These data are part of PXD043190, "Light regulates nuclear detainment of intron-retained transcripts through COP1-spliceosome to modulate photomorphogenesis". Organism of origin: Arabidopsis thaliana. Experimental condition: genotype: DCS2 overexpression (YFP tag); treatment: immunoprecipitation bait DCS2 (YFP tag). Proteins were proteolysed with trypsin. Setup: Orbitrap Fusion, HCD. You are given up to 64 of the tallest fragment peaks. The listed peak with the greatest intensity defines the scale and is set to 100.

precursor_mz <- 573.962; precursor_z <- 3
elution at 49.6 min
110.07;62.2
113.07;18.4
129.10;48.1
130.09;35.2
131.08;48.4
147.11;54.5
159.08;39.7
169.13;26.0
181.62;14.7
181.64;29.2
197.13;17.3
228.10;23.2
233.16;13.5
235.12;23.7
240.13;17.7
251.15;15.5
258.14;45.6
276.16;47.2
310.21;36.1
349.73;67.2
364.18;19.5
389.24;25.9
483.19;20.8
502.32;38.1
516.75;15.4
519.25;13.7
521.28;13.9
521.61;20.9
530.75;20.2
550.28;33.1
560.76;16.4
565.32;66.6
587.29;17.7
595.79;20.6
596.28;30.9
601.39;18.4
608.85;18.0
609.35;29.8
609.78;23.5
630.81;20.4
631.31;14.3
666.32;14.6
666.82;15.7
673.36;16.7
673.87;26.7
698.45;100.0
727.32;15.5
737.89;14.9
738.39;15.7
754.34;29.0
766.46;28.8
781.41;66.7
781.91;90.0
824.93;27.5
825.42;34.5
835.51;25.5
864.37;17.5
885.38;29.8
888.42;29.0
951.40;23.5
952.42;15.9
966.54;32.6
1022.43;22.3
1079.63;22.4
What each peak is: 147.11 = y1 | 276.16 = y2 | 389.24 = y3 | 502.32 = y4 | 601.39 = y5 | 698.45 = y6 | 349.73 = y6 2+ | 835.51 = y7 | 966.54 = y8 | 1079.63 = y9 | 608.85 = y10 2+ | 673.36 = y11 2+ | 737.89 = y12 2+ | 781.41 = y13 2+ | 824.93 = y14 2+ | 550.28 = y14 3+ | 159.08 = b2 | 754.34 = b7 | 885.38 = b8 | 1022.43 = b9 | 609.78 = b11 2+ | 666.32 = b12 2+ | 129.10 = y1-H2O | 130.09 = y1-NH3 | 258.14 = y2-H2O | 228.10 = b3-H2O | 131.08 = a2 | 169.13 = internal PV-CO | 197.13 = internal PV | 235.12 = internal HP | 251.15 = internal HL | 310.21 = internal PVL | 519.25 = internal HLMH | 110.07 = imm. H | 673.87 = y11 2+ 13C | 738.39 = y12 2+ 13C | 781.91 = y13 2+ 13C | 825.42 = y14 2+ 13C
Rank 1: ASSEEHLMHPVLIEK (confidence 0.99)
Monoisotopic mass: 1718.8662 Da | Bonds covered: 14 of 14 | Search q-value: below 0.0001 | Measured neutral mass: 1718.864 Da